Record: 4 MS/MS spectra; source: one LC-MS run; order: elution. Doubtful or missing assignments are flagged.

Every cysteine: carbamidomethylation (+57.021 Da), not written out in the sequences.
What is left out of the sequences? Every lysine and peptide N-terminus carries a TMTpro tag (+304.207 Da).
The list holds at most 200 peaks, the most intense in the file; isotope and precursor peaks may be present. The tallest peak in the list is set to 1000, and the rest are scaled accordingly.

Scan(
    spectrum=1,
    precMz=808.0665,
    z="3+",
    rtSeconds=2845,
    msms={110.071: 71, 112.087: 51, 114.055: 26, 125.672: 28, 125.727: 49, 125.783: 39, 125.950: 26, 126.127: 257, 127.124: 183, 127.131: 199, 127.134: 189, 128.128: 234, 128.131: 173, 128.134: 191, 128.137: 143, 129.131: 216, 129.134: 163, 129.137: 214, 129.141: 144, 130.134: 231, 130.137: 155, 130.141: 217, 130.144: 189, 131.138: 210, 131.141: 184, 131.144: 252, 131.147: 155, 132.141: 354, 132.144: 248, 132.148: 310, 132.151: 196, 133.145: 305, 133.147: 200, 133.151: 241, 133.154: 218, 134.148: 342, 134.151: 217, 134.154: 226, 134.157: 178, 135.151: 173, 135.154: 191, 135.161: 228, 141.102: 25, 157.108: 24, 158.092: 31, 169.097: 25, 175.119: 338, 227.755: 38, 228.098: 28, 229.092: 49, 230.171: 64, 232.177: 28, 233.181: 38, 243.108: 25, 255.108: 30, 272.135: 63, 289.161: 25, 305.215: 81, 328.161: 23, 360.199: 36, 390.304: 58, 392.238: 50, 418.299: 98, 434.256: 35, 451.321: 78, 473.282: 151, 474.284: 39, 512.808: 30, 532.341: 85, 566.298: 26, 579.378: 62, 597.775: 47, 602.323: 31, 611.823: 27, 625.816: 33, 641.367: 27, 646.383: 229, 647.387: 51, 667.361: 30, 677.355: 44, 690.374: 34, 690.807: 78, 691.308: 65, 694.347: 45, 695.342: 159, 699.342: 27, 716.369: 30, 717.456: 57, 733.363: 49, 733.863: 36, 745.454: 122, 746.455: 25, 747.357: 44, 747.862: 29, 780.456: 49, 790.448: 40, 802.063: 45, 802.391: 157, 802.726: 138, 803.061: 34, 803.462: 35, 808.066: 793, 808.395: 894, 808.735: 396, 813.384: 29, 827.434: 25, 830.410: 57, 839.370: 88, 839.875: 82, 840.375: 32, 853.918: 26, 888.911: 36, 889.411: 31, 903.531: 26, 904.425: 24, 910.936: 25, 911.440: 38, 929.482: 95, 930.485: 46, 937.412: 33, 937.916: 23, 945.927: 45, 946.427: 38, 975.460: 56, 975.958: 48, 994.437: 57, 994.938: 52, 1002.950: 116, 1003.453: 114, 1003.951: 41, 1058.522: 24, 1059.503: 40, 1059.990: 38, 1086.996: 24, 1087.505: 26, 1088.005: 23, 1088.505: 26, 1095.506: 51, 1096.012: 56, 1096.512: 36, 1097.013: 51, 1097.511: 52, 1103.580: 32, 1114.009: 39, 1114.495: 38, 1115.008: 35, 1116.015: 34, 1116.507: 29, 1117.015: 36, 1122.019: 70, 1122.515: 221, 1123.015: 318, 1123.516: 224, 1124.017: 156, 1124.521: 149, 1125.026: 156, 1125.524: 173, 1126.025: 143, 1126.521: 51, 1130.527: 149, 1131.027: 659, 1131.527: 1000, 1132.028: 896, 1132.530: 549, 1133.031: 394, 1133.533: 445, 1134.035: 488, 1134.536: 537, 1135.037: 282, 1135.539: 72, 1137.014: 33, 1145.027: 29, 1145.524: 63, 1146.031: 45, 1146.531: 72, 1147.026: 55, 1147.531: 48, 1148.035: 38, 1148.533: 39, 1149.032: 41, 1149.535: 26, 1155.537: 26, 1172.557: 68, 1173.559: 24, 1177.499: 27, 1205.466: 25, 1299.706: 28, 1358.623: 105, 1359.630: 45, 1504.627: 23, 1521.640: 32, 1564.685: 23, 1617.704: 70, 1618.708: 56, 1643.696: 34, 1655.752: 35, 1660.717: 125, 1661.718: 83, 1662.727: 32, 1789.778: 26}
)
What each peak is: 175.12 = y1, 289.16 = y2, 360.20 = y3, 473.28 = y4, 602.32 = y5, 716.37 = y6, 830.41 = y7, 929.48 = y8, 1058.52 = y9, 1172.56 = y10, 1358.62 = y12, 839.37 = y15^2+, 888.91 = y16^2+, 945.93 = y17^2+, 1002.95 = y18^2+, 418.30 = b1, 532.34 = b2, 646.38 = b3, 745.45 = b4, 157.11 = y1-H2O, 158.09 = y1-NH3, 272.14 = y2-NH3, 699.34 = y6-NH3, 813.38 = y7-NH3, 1155.54 = y10-NH3, 1660.72 = y15-NH3, 937.41 = y17-NH3^2+, 994.44 = y18-NH3^2+, 1103.58 = b8-H2O, 390.30 = a1, 717.46 = a4, 802.06 = parent-H2O^3+, 802.39 = parent-NH3^3+, 808.07 = parent^3+, 328.16 = int NNV, 112.09 = imm. R-NH3, 305.22 = tag ion, 126.13 = reporter, 127.12 = reporter, 127.13 = reporter, 127.13 = reporter, 128.13 = reporter, 128.13 = reporter, 128.13 = reporter, 128.14 = reporter, 129.13 = reporter, 129.13 = reporter, 129.14 = reporter, 129.14 = reporter, 130.13 = reporter, 130.14 = reporter, 130.14 = reporter, 130.14 = reporter, 131.14 = reporter, 131.14 = reporter, 131.14 = reporter, 131.15 = reporter, 132.14 = reporter, 132.14 = reporter, 132.15 = reporter, 132.15 = reporter, 133.15 = reporter, 133.15 = reporter, 133.15 = reporter, 133.15 = reporter, 134.15 = reporter, 134.15 = reporter, 134.15 = reporter, 134.16 = reporter, 135.15 = reporter, 135.15 = reporter, 135.16 = reporter, 474.28 = y4 iso1, 647.39 = b3 iso1, 746.46 = b4 iso1, 802.73 = parent-NH3^3+ iso1, 803.06 = parent-NH3^3+ iso2, 808.40 = parent^3+ iso1, 808.74 = parent^3+ iso2, 839.88 = y15^2+ iso1, 840.38 = y15^2+ iso2, 889.41 = y16^2+ iso1, 930.49 = y8 iso1, 937.92 = y17-NH3^2+ iso1, 946.43 = y17^2+ iso1, 994.94 = y18-NH3^2+ iso1, 1003.45 = y18^2+ iso1, 1003.95 = y18^2+ iso2, 1173.56 = y10 iso1, 1359.63 = y12 iso1, 1661.72 = y15-NH3 iso1, 1662.73 = y15-NH3 iso2
Peptide call: INNVPAEGENEVNNELANR with a sodium ion in place of a proton (+21.982 Da) (unlocalised) - 90%
Species: Homo sapiens

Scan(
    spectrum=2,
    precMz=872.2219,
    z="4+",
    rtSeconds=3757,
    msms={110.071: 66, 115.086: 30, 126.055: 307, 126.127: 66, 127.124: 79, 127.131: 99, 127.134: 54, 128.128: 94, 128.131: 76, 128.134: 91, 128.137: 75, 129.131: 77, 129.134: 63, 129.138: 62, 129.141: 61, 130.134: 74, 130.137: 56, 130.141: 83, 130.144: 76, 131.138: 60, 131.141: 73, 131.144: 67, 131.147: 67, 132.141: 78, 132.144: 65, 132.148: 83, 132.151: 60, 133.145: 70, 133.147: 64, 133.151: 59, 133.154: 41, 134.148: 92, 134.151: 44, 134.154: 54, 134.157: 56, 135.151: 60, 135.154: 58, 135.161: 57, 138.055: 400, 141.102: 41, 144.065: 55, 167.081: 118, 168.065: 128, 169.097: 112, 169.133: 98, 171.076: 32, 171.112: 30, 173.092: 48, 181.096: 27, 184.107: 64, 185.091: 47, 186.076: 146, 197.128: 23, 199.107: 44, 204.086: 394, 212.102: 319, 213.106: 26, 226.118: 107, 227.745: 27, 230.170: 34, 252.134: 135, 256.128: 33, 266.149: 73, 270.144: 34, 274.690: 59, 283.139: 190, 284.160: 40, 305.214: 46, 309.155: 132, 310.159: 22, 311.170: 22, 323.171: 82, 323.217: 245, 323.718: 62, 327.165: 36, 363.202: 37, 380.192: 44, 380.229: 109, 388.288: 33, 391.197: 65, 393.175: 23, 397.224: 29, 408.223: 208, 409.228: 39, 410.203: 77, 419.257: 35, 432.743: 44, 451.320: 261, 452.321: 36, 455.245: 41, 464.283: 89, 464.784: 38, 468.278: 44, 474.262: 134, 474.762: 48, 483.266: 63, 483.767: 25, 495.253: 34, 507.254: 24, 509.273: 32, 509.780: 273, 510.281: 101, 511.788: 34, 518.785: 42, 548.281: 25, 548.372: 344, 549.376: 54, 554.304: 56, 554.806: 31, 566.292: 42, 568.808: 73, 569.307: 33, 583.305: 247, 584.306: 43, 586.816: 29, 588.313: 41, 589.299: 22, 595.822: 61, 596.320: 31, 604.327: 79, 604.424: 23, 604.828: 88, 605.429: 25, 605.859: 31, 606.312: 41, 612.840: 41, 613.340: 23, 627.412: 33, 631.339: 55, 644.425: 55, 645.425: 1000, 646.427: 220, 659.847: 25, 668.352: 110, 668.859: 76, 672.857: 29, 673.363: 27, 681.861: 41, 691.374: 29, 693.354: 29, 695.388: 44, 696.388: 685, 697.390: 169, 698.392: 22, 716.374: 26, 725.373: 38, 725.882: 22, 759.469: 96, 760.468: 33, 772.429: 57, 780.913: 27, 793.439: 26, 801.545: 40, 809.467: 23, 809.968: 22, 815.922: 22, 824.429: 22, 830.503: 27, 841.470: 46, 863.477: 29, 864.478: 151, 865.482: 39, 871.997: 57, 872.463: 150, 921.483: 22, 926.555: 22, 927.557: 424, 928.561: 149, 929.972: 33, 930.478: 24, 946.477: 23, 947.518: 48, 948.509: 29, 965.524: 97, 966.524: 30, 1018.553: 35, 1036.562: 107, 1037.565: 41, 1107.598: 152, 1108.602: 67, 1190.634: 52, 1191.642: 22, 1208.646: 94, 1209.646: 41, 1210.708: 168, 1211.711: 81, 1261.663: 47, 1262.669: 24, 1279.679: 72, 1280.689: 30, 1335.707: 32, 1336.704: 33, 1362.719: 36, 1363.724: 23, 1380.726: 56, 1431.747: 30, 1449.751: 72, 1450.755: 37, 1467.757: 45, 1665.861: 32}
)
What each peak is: none made
Peptide call: not identified

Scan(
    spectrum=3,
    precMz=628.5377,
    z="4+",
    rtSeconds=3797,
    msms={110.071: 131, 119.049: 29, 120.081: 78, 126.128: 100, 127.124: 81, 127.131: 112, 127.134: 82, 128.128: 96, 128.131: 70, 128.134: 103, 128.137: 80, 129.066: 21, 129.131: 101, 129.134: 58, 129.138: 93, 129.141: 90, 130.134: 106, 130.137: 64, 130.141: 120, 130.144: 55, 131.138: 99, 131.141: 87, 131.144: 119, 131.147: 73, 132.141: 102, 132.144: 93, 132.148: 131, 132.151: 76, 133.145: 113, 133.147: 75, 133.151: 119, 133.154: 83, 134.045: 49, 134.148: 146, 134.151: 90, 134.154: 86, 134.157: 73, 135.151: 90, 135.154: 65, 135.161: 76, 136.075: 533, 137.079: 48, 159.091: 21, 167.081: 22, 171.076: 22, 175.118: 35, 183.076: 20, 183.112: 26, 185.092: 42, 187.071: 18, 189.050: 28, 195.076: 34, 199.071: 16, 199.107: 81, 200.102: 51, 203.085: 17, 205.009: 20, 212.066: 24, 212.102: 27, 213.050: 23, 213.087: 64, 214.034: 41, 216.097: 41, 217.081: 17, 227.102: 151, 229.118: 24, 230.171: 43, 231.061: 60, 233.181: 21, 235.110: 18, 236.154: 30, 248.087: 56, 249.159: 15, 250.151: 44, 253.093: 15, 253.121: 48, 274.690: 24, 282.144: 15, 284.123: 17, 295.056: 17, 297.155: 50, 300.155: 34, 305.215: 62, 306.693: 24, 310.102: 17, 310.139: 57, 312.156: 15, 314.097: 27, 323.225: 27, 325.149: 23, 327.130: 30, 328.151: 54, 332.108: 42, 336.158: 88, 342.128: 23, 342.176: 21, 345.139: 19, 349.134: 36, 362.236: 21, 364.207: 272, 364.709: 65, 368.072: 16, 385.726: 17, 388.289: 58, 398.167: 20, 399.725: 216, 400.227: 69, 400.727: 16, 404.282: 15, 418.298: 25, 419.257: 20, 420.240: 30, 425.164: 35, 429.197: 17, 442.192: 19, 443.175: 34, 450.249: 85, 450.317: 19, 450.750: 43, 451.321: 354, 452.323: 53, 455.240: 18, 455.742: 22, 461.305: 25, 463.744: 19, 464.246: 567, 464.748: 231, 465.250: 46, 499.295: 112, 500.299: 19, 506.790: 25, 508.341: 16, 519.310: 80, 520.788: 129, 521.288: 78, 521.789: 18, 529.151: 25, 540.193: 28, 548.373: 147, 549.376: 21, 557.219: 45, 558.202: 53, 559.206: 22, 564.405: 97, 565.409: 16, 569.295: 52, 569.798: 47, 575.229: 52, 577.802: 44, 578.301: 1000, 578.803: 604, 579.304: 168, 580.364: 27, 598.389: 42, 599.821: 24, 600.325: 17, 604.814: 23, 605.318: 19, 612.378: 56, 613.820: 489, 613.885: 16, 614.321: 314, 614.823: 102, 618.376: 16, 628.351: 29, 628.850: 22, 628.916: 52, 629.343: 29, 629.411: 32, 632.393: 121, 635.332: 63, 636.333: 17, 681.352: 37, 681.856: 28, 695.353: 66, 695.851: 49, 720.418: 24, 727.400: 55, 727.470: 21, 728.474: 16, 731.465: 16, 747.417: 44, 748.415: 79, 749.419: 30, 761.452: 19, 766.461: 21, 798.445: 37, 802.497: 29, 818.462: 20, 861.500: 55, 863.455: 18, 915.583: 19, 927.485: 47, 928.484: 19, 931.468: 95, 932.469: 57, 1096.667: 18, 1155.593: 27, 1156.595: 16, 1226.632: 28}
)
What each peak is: 248.09 = y2, 349.13 = y3, 575.23 = y5, 362.24 = b1, 499.30 = b2, 250.15 = b2^2+, 612.38 = b3, 306.69 = b3^2+, 727.40 = b4, 364.21 = b4^2+, 798.45 = b5, 399.73 = b5^2+, 927.49 = b6, 464.25 = b6^2+, 520.79 = b7^2+, 1155.59 = b8, 578.30 = b8^2+, 1226.63 = b9, 613.82 = b9^2+, 695.35 = b10^2+, 231.06 = y2-NH3, 332.11 = y3-NH3, 557.22 = y5-H2O, 558.20 = y5-NH3, 455.24 = b6-H2O^2+, 569.30 = b8-H2O^2+, 604.81 = b9-H2O^2+, 185.09 = int DP-CO, 187.07 = int DA, 199.07 = int TD-H2O, 199.11 = int PE-CO, 200.10 = int AQ, 203.09 = int MA, 213.09 = int DP, 216.10 = int TN, 217.08 = int TD, 227.10 = int PE, 229.12 = int LD, 235.11 = int AY, 300.16 = int LDA, 310.14 = int PET-H2O, 327.13 = int QTD-H2O, 328.15 = int PET, 342.13 = int DPE, 345.14 = int QTD, 429.20 = int LDAE, 442.19 = int QTDP, 443.18 = int TDPE, 110.07 = imm. H, 136.08 = imm. Y, 305.22 = tag ion, 126.13 = reporter, 127.12 = reporter, 127.13 = reporter, 127.13 = reporter, 128.13 = reporter, 128.13 = reporter, 128.13 = reporter, 128.14 = reporter, 129.13 = reporter, 129.13 = reporter, 129.14 = reporter, 129.14 = reporter, 130.13 = reporter, 130.14 = reporter, 130.14 = reporter, 130.14 = reporter, 131.14 = reporter, 131.14 = reporter, 131.14 = reporter, 131.15 = reporter, 132.14 = reporter, 132.14 = reporter, 132.15 = reporter, 132.15 = reporter, 133.15 = reporter, 133.15 = reporter, 133.15 = reporter, 133.15 = reporter, 134.15 = reporter, 134.15 = reporter, 134.15 = reporter, 134.16 = reporter, 135.15 = reporter, 135.15 = reporter, 135.16 = reporter, 137.08 = imm. Y iso1, 364.71 = b4^2+ iso1, 400.23 = b5^2+ iso1, 400.73 = b5^2+ iso2, 455.74 = b6-H2O^2+ iso1, 464.75 = b6^2+ iso1, 465.25 = b6^2+ iso2, 500.30 = b2 iso1, 521.29 = b7^2+ iso1, 521.79 = b7^2+ iso2, 559.21 = y5-NH3 iso1, 569.80 = b8-H2O^2+ iso1, 578.80 = b8^2+ iso1, 579.30 = b8^2+ iso2, 605.32 = b9-H2O^2+ iso1, 614.32 = b9^2+ iso1, 614.82 = b9^2+ iso2, 695.85 = b10^2+ iso1, 928.48 = b6 iso1, 1156.60 = b8 iso1
Peptide call: GHLDAELDAYMAQTDPETND picked at isotope +1 - 98%
Species: Homo sapiens

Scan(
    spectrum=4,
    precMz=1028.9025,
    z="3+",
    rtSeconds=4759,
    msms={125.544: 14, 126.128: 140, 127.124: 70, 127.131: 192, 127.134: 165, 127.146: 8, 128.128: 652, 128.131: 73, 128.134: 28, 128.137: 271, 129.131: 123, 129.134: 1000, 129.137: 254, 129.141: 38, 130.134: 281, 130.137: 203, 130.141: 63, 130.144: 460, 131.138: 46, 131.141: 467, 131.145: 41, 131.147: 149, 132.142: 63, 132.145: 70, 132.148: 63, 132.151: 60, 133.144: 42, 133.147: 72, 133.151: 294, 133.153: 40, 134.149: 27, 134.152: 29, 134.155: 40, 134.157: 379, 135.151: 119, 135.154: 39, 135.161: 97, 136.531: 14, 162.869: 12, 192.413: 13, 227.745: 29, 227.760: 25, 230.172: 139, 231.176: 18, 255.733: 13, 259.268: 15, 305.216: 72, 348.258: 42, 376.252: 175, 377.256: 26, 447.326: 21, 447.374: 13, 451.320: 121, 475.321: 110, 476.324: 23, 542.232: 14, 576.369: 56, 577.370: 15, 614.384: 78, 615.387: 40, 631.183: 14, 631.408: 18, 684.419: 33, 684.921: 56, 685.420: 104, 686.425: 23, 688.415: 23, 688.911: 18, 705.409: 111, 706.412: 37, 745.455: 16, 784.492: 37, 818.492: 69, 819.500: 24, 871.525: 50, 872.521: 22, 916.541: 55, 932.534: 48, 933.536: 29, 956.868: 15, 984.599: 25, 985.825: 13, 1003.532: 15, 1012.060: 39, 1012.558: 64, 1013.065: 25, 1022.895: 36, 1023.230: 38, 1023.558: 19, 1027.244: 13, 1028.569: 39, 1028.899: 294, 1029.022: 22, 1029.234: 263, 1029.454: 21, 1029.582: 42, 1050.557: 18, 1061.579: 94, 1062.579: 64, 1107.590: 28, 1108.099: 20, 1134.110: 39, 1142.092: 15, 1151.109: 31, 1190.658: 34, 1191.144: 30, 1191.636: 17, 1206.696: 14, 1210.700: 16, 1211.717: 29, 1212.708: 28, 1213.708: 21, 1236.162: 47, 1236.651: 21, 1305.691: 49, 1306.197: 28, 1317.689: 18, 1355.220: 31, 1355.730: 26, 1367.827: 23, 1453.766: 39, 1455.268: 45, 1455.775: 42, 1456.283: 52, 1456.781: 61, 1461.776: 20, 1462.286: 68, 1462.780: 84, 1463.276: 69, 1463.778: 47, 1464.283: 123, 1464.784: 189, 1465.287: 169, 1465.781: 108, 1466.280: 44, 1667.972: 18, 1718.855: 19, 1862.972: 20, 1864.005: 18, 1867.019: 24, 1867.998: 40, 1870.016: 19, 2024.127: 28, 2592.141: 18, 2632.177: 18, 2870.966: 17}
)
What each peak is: 451.32 = y1, 614.38 = y2, 685.42 = y3, 784.49 = y4, 871.53 = y5, 984.60 = y6, 1211.72 = y8, 1367.83 = y9, 684.42 = y9^2+, 2024.13 = y15, 1012.56 = y15^2+, 1134.11 = y17^2+, 1190.66 = y18^2+, 1305.69 = y20^2+, 1355.22 = y21^2+, 376.25 = b1, 475.32 = b2, 576.37 = b3, 705.41 = b4, 818.49 = b5, 932.53 = b6, 1061.58 = b7, 1107.59 = b17^2+, 1151.11 = b18^2+, 1236.16 = b20^2+, 1317.69 = b21^2+, 1003.53 = y15-H2O^2+, 1142.09 = b18-H2O^2+, 348.26 = a1, 447.33 = a2, 1022.90 = parent-H2O^3+, 1028.90 = parent^3+, 305.22 = tag ion, 126.13 = reporter, 127.12 = reporter, 127.13 = reporter, 127.13 = reporter, 128.13 = reporter, 128.13 = reporter, 128.13 = reporter, 128.14 = reporter, 129.13 = reporter, 129.13 = reporter, 129.14 = reporter, 129.14 = reporter, 130.13 = reporter, 130.14 = reporter, 130.14 = reporter, 130.14 = reporter, 131.14 = reporter, 131.14 = reporter, 131.15 = reporter, 131.15 = reporter, 132.14 = reporter, 132.15 = reporter, 132.15 = reporter, 132.15 = reporter, 133.14 = reporter, 133.15 = reporter, 133.15 = reporter, 133.15 = reporter, 134.15 = reporter, 134.15 = reporter, 134.16 = reporter, 134.16 = reporter, 135.15 = reporter, 135.15 = reporter, 135.16 = reporter, 377.26 = b1 iso1, 476.32 = b2 iso1, 577.37 = b3 iso1, 615.39 = y2 iso1, 686.43 = y3 iso1, 706.41 = b4 iso1, 819.50 = b5 iso1, 872.52 = y5 iso1, 933.54 = b6 iso1, 1013.07 = y15^2+ iso1, 1023.23 = parent-H2O^3+ iso1, 1023.56 = parent-H2O^3+ iso2, 1029.23 = parent^3+ iso1, 1062.58 = b7 iso1, 1108.10 = b17^2+ iso1, 1306.20 = y20^2+ iso1, 1355.73 = y21^2+ iso1
Peptide call: AVTELNEPLSN(deam)EDRNLLSVAYK - 80%

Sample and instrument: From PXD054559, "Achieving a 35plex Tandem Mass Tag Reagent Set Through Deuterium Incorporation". The sample was obtained from Homo sapiens. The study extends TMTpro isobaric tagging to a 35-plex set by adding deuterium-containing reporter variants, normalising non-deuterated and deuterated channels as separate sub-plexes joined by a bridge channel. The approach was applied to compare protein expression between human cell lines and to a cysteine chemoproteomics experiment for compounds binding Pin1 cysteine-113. Sample details: material: cells. The proteins were cleaved with trypsin. Note that fragmentation was by HCD.